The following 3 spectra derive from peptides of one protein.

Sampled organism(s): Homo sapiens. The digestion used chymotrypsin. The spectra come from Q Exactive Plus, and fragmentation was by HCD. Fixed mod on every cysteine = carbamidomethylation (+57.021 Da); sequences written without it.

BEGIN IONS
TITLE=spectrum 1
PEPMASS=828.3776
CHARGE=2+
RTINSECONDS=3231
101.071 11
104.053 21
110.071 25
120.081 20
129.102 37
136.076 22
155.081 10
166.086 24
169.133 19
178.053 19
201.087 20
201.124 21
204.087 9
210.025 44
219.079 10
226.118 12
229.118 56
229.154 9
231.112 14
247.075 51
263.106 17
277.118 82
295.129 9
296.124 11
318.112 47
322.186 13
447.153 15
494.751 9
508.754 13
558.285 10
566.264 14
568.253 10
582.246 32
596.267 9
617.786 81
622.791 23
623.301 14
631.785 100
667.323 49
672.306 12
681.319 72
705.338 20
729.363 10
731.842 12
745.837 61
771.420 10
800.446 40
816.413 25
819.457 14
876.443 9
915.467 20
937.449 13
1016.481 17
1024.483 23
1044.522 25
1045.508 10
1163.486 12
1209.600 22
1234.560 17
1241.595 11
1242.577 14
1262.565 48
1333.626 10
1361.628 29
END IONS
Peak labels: {"166.086": "y1", "295.129": "y2", "937.449": "y8", "1024.483": "y9", "1209.600": "y11", "705.338": "y13(2+)", "247.075": "b2", "318.112": "b3", "447.153": "b4", "1163.486": "b11", "582.246": "b11(2+)", "1262.565": "b12", "631.785": "b12(2+)", "1361.628": "b13", "681.319": "b13(2+)", "745.837": "b14(2+)", "277.118": "y2-H2O", "622.791": "b12-H2O(2+)", "672.306": "b13-H2O(2+)", "219.079": "a2", "1234.560": "a12", "1333.626": "a13", "201.087": "internal-AE", "201.124": "internal-VE-CO", "229.118": "internal-VE", "104.053": "M immonium", "120.081": "F immonium"}
Proposed peptide: MDAEGKSRGCAVVEF
P(correct): 99%

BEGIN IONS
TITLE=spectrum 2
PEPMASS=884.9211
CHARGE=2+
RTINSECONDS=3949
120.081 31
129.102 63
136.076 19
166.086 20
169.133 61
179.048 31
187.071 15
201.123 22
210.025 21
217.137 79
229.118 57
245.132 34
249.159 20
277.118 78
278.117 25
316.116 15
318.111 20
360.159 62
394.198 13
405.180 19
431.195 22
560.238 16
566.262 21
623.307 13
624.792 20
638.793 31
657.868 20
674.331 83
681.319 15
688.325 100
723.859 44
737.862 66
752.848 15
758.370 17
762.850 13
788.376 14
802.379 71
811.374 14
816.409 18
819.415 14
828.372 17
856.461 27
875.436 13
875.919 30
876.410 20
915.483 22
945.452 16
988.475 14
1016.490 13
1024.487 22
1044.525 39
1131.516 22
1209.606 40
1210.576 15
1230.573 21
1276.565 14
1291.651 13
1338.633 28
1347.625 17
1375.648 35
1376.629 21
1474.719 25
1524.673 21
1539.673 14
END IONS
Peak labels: {"166.086": "y1", "394.198": "y3", "1024.487": "y9", "1209.606": "y11", "1338.633": "y12", "762.850": "y14(2+)", "828.372": "y15(2+)", "245.132": "b2", "360.159": "b3", "431.195": "b4", "560.238": "b5", "988.475": "b9", "1276.565": "b12", "638.793": "b12(2+)", "1375.648": "b13", "688.325": "b13(2+)", "1474.719": "b14", "737.862": "b14(2+)", "802.379": "b15(2+)", "277.118": "y2-H2O", "217.137": "a2", "875.919": "prec-H2O(2+)", "876.410": "prec-NH3(2+)", "187.071": "internal-DA", "201.123": "internal-VE-CO", "229.118": "internal-VE", "316.116": "internal-DAE", "318.111": "internal-MDA", "120.081": "F immonium"}
Proposed peptide: LMDAEGKSRGCAVVEF
P(correct): 99%

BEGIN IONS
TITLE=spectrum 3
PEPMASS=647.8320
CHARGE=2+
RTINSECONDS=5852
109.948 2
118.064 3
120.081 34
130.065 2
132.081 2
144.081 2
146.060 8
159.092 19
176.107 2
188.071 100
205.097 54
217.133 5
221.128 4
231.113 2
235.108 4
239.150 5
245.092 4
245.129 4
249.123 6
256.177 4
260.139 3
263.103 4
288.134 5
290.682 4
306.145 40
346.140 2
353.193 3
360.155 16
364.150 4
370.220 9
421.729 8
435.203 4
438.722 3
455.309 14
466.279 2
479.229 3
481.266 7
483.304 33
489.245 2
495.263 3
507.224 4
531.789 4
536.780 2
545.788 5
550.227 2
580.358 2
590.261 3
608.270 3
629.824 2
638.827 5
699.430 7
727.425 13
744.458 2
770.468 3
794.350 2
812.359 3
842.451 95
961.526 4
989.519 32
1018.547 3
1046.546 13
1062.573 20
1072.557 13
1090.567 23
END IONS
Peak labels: {"205.097": "y1", "306.145": "y2", "812.359": "y6", "256.177": "b2", "370.220": "b3", "483.304": "b4", "580.358": "b5", "290.682": "b5(2+)", "727.425": "b6", "842.451": "b7", "421.729": "b7(2+)", "989.519": "b8", "495.263": "b8(2+)", "1090.567": "b9", "545.788": "b9(2+)", "288.134": "y2-H2O", "435.203": "y3-H2O", "550.227": "y4-H2O", "794.350": "y6-H2O", "239.150": "b2-NH3", "353.193": "b3-NH3", "466.279": "b4-NH3", "1072.557": "b9-H2O", "536.780": "b9-H2O(2+)", "455.309": "a4", "699.430": "a6", "961.526": "a8", "1062.573": "a9", "638.827": "prec-H2O(2+)", "217.133": "internal-PF-CO", "221.128": "internal-FT-CO", "231.113": "internal-FT-H2O", "235.108": "internal-FD-CO", "245.129": "internal-PF", "249.123": "internal-FT", "263.103": "internal-FD", "346.140": "internal-DFT-H2O", "360.155": "internal-PFD", "364.150": "internal-DFT", "507.224": "internal-PFDF", "608.270": "internal-PFDFT", "120.081": "F immonium", "159.092": "W immonium"}
Proposed peptide: VRNLPFDFTW
P(correct): 99%

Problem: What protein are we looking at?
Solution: Heterogeneous nuclear ribonucleoprotein M (HNRNPM, P52272).

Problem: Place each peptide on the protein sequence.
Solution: LMDAEGKSRGCAVVEF (104-119), MDAEGKSRGCAVVEF (105-119), VRNLPFDFTW (657-666).

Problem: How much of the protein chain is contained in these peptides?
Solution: Out of 730 residues, 26; that is 4%.